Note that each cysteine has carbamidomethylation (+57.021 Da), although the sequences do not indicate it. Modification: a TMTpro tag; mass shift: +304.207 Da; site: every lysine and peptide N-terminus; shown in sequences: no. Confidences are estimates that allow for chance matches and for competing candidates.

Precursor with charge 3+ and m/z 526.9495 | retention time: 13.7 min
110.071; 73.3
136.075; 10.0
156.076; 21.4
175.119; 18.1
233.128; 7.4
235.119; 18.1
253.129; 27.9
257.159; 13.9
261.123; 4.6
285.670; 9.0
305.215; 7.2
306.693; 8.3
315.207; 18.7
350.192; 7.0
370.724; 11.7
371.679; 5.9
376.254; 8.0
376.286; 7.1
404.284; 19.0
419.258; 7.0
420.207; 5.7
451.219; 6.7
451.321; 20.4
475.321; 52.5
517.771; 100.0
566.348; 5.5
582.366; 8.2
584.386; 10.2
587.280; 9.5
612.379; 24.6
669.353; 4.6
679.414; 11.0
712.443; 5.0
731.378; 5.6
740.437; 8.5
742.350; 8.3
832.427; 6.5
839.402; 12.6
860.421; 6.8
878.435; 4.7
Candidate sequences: {"VAHQPPYTQPH": "99%"}
Elemental formula: C66[13C]7H108N18[15N]2O19
Error: -0.5 ppm
Cleavages seen: 7 of 10
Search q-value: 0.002
Protein match: Erbin (ERBIN, Q96RT1)
Protein positions: 1298-1308
Protein's organism: Homo sapiens
Measured neutral mass: 1577.827 Da
Specificity: one end was not made by the enzyme
Stretches of unproven order: P6-Q9
Peak labels: 110.071 (imm. H), 136.075 (imm. Y), 156.076 (y1), 233.128 (internal-PY-CO), 235.119 (y2-H2O), 253.129 (y2), 261.123 (internal-PY), 305.215 (intact tag), 306.693 (b3++), 370.724 (b4++), 371.679 (y6++), 376.286 (a1), 404.284 (b1), 420.207 (y7++), 475.321 (b2), 584.386 (a3), 587.280 (internal-PPYTQ), 612.379 (b3), 712.443 (a4), 740.437 (b4), 742.350 (y6), 839.402 (y7)

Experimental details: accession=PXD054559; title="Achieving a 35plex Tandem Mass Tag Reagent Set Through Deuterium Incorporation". The sample derives from Homo sapiens. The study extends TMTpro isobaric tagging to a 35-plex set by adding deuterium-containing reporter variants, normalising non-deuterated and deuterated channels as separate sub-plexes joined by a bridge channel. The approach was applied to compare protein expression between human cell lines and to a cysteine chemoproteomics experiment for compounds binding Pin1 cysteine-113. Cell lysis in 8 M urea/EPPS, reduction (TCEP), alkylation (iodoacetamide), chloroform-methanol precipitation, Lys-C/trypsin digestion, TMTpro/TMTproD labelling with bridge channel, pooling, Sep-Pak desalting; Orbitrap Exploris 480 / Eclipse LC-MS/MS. The sample: material: cells. The enzyme used for digestion was trypsin. Ions fragmented via HCD.